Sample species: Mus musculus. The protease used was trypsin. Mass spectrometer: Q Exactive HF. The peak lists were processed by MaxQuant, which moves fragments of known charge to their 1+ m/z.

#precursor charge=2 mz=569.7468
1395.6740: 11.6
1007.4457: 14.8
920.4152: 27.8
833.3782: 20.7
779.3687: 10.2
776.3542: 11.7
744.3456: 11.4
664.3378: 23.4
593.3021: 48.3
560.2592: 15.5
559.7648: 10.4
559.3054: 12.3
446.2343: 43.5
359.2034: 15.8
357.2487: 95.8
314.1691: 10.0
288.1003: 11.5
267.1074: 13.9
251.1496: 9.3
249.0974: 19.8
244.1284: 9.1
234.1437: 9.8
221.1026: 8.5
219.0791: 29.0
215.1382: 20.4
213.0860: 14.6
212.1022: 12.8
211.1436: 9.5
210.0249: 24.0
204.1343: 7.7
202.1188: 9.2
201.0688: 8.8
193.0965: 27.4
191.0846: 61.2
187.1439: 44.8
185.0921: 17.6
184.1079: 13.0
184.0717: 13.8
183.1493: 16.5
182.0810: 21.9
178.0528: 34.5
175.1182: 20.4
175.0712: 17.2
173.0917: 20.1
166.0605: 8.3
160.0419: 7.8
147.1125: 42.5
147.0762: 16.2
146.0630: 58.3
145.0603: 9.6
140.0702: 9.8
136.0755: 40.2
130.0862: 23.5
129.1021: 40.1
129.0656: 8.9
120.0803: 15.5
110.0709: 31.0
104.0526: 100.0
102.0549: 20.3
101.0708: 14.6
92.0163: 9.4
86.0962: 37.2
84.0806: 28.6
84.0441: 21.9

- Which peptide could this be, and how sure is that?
  MSSGGC(cam)SDPLK
Confidence: 99%

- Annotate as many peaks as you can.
  147.1125,y1
357.2487,y3
559.3054,y5
776.3542,y7
833.3782,y8
920.4152,y9
1007.4457,y10
219.0791,b2
129.1021,y1-H2O
130.0862,y1-NH3
201.0688,b2-H2O
288.1003,b3-H2O
191.0846,a2
84.0806,immonium K-NH3
86.0962,immonium L/I
104.0526,immonium M

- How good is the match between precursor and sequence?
  Since the calculated m/z is 569.7470, the error works out to -0.3 ppm.

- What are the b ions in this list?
  b2.